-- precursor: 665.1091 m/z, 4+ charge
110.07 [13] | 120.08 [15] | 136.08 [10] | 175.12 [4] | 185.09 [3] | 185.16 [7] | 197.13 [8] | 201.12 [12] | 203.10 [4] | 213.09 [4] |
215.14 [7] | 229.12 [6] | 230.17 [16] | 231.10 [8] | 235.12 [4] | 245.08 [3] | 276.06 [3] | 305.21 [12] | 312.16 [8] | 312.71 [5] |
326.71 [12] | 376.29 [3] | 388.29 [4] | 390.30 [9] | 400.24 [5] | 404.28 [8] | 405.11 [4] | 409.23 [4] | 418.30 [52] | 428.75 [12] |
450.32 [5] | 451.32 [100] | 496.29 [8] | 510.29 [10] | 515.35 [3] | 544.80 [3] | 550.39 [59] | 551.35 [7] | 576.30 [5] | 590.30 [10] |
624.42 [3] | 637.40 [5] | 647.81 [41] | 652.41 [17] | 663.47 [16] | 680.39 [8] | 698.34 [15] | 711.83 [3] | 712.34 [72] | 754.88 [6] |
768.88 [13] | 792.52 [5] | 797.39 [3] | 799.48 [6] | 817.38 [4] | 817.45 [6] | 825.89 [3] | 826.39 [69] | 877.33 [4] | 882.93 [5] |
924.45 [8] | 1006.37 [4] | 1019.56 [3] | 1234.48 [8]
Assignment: (tmtpro)-IPHFGYC(cam)DEIDLTELVK(tmtpro)
Estimated confidence: 0.99
Modified residues: a TMTpro tag on the N-terminus, carbamidomethylation on C7 and a TMTpro tag on K17 | Chemical formula: C109[13C]14H191N23[15N]4O35S | Theoretical neutral mass: 2656.4068 Da | Mass error: +0.2 ppm | Matched intensity: 80% | Bonds covered: 16 of 16 | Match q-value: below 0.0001 | From protein: Lipoamide acyltransferase component of branched-chain alpha-keto acid dehydrogenase complex, mitochondrial (DBT, P11182) | Position in protein: 273-289 | Taxon: Homo sapiens | Measured neutral mass: 2656.407 Da
Explained peaks: 451.32 is y1+, 712.34 is b9++, 826.39 is b11++, 550.39 is y2+, 418.30 is b1+, 647.81 is b8++, 652.41 is b3+, 663.47 is y3+, 120.08 is Imm-F, 768.88 is b10++, 110.07 is Imm-H, 305.21 is whole tag, 428.75 is b5++, 201.12 is ID-CO internal, 326.71 is b3++, 136.08 is Imm-Y, 590.30 is b7++, 510.29 is b6++, 390.30 is a1+, 231.10 is TE internal, 924.45 is b13-H2O++, 197.13 is LT-H2O internal, 215.14 is LT internal, 799.48 is b4+, 229.12 is ID internal, 882.93 is b12++, 792.52 is y4+, 400.24 is b4++, 203.10 is TE-CO internal, 405.11 is C(cam)DE internal, 817.38 is b11-H2O++, 235.12 is PH internal, 213.09 is TE-H2O internal, 624.42 is a3+, 1019.56 is b6+, 515.35 is b2+, 276.06 is C(cam)D internal, 245.08 is DE internal

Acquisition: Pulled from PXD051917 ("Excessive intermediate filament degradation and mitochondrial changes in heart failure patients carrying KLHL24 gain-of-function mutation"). The sample under study is from Homo sapiens. Protein cleavage by trypsin. Measured on Orbitrap Exploris 480 (HCD).